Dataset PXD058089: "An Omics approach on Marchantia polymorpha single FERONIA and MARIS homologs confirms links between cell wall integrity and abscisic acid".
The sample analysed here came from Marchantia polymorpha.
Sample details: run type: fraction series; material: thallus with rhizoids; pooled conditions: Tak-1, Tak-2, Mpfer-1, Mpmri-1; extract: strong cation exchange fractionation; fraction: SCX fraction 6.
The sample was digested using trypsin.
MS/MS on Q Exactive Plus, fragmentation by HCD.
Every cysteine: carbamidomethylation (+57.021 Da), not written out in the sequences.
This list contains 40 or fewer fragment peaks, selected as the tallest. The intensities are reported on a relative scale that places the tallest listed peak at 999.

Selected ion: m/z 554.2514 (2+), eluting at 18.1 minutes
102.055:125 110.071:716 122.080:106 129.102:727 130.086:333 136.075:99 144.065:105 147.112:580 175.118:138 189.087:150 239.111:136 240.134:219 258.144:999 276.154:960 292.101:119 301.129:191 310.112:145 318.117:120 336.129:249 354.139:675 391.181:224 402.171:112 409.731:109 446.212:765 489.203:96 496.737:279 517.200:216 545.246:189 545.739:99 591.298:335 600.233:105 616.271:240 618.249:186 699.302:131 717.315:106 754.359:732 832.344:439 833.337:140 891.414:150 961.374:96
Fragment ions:
y1: 147.11
y2: 276.15
y3: 391.18
y5: 591.30
y6: 754.36
y7: 891.41
y7++: 446.21
y8++: 496.74
b3: 354.14
b4: 517.20
b5: 618.25
b6: 717.32
b7: 832.34
y1-H2O: 129.10
y1-NH3: 130.09
y2-H2O: 258.14
b3-H2O: 336.13
b5-H2O: 600.23
b6-H2O: 699.30
a2: 189.09
parent-H2O++: 545.25
parent-NH3++: 545.74
internal TH: 239.11
internal HY: 301.13
E immonium: 102.06
H immonium: 110.07
Y immonium: 136.08
Best hit: DTHYTVDEK, confident
Modifications: none; Precursor error: +0.2 ppm; Explained intensity: 85%; Bond coverage: 8 of 8